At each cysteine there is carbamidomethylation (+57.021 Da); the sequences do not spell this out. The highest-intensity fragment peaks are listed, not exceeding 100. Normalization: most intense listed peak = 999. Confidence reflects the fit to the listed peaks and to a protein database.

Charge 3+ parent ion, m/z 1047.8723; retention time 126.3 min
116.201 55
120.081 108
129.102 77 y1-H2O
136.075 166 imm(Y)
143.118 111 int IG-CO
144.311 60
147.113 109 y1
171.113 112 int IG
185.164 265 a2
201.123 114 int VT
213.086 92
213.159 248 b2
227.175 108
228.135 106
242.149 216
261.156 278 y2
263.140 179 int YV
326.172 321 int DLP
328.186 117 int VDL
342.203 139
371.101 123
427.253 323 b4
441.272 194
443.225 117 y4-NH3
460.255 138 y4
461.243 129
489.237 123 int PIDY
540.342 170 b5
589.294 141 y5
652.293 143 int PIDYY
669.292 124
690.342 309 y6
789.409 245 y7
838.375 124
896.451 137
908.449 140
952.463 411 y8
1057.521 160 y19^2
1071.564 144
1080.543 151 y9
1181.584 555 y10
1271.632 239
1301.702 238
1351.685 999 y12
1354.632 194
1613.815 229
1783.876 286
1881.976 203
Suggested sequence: LVVDLPIDYYGQAETIGITQYVTEQANK (confidence 98%)
Formula: C142H221N33O47; Monoisotopic mass: 3140.5918 Da; Cleavages seen: 14 of 27; Observed mass: 3140.595 Da

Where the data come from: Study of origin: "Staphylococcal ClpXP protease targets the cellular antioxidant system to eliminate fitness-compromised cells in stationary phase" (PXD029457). Sample origin: Staphylococcus aureus. Proteolysis: trypsin. Measured on Orbitrap Fusion Lumos.